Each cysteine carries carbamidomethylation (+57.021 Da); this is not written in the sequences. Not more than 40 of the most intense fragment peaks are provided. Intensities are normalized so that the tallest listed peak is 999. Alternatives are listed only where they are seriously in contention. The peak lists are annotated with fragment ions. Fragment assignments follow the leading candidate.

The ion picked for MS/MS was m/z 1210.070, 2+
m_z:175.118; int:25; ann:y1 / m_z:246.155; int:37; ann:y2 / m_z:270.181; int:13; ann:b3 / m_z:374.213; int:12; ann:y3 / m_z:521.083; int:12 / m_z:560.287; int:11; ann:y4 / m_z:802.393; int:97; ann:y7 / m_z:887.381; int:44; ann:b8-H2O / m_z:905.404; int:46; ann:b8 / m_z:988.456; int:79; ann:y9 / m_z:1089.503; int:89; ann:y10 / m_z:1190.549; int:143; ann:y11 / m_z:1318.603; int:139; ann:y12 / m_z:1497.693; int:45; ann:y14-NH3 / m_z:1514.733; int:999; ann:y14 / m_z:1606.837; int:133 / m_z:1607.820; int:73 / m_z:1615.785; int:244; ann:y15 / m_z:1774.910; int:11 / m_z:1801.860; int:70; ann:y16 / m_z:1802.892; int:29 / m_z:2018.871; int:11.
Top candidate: VIGMGCWTPVQTTGEGGQWQAR, 99%
Calculated mass: 2418.1209 Da; Share of listed intensity explained: 89%; Cleavages seen: 13 of 21; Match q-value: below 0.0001; From protein: UDP-N-acetylmuramate--L-alanyl-gamma-D-glutamyl-meso-2,6-diaminoheptandioate ligase (mpl, Q88QE7); Residues: 229-250; Observed mass: 2418.125 Da

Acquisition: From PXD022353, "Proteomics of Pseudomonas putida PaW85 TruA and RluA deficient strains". Organism(s): Pseudomonas putida KT2440. Sample details: strain: PaW85 (KT2440 isogenic); material: whole cells; genotype: truA deletion; medium: M9 glucose + casamino acids; time: mid-log phase. Digest: trypsin. The peptides were measured on LTQ Orbitrap XL.